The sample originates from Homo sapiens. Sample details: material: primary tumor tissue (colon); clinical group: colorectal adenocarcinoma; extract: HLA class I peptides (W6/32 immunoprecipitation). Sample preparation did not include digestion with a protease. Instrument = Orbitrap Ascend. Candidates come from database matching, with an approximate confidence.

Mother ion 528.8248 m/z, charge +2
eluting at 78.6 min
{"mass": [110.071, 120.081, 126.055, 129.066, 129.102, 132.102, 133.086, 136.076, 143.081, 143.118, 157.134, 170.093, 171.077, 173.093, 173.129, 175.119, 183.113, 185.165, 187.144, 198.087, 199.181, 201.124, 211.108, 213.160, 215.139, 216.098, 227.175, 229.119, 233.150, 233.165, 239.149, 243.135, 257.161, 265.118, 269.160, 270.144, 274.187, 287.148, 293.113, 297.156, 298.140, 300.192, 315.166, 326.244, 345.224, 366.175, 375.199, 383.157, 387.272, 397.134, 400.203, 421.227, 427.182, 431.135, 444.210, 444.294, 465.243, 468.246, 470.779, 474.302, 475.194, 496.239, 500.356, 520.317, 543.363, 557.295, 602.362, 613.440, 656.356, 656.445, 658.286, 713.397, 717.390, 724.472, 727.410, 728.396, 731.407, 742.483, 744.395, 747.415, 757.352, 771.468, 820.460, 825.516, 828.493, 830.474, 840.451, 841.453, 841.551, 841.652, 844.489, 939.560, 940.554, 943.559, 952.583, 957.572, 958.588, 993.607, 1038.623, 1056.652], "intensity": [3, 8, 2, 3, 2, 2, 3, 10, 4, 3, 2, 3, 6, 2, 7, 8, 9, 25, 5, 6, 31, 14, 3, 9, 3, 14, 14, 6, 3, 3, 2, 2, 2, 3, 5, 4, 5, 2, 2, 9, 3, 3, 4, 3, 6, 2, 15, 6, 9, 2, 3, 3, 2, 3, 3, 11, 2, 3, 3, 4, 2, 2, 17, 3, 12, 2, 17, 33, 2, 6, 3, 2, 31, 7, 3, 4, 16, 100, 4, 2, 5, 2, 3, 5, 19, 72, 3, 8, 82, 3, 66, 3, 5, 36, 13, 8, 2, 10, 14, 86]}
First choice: NTVELIIVR (confidence 0.99)
Error: +1.1 ppm
Explained intensity: 30%
Bonds covered: 7 of 8
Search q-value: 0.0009
Protein match: Erbin (ERBIN, Q96RT1)
Residues: 1400-1408
Fragment assignments: [(175.119, "y1"), (274.187, "y2"), (387.272, "y3"), (500.356, "y4"), (613.440, "y5"), (742.483, "y6"), (841.551, "y7"), (216.098, "b2"), (315.166, "b3"), (444.210, "b4"), (557.295, "b5"), (257.161, "y2-NH3"), (724.472, "y6-H2O"), (198.087, "b2-H2O"), (297.156, "b3-H2O"), (298.140, "b3-NH3"), (427.182, "b4-NH3"), (520.317, "p-NH3^2+"), (326.244, "internal IIV")]